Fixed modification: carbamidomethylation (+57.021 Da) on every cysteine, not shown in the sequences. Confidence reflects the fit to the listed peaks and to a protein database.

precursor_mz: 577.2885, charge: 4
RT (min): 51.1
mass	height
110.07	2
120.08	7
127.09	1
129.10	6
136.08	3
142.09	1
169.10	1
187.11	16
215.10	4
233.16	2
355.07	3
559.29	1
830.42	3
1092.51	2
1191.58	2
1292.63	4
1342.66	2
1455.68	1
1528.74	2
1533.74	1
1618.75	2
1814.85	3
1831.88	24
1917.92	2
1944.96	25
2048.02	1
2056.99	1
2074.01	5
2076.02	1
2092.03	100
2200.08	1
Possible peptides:
1) DVFIGRYYTVFDRDNNRVG 0.99
PTMs: none
Monoisotopic mass: 2305.1240 Da
Explained intensity: 87%
Bonds covered: 9 of 18
Protein match: Cathepsin D (CTSD, P07339)
Taxon: Homo sapiens
Neutral mass: 2305.125 Da
Order not shown by the fragments: D1-V2, G5-R6, F11-D12, R13-D14, N15-G19
Ion assignments: 120.08: imm(F), 136.08: imm(Y), 187.11: a2+, 215.10: b2+, 559.29: y5+, 830.42: y7+, 1092.51: y9+, 1191.58: y10+, 1292.63: y11+, 1618.75: y13+, 1814.85: y15-NH3+, 1831.88: y15+, 1944.96: y16+, 2074.01: y17-H2O+, 2092.03: y17+

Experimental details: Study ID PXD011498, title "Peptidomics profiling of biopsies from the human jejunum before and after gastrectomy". Sample species: Homo sapiens. Conditions of this sample: material: jejunum biopsy tissue; extract: peptides, guanidine HCl homogenate, acetonitrile precipitation, HLB solid phase extraction, reduced and alkylated. Prep note: protease digestion skipped. The instrument in this experiment was Q Exactive.